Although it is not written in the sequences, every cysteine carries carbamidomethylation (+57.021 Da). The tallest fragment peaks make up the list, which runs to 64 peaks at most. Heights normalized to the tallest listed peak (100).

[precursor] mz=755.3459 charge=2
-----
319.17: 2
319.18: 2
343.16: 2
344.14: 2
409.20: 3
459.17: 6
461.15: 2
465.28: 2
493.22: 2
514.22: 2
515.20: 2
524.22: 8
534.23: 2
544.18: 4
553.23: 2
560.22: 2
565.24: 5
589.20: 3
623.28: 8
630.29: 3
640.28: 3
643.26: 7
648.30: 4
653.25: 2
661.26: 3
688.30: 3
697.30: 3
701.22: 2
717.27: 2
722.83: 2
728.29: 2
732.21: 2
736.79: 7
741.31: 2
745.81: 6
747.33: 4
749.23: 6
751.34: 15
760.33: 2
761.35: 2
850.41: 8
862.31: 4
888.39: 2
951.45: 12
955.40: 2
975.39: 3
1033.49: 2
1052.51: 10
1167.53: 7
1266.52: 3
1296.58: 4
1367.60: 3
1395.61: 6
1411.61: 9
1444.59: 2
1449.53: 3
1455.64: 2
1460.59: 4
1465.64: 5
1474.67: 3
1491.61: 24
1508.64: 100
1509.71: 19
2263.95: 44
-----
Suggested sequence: VDENTTVQVDMMK (prob. 0.99)
Modified residues: none
Calculated monoisotopic mass: 1508.6851 Da
Explained intensity: 19%
Backbone bonds with an ion: 9 of 12
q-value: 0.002
Measured neutral mass: 1508.677 Da
Peak labels: y3 at 409.20, y4 at 524.22, y5 at 623.28, y6 at 751.34, y7 at 850.41, y8 at 951.45, y9 at 1052.51, y11^2 at 648.30, b3 at 344.14, y12-NH3^2 at 697.30, b6-NH3 at 643.26

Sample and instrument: Proteolysis: trypsin. Instrument of acquisition: timsTOF Pro.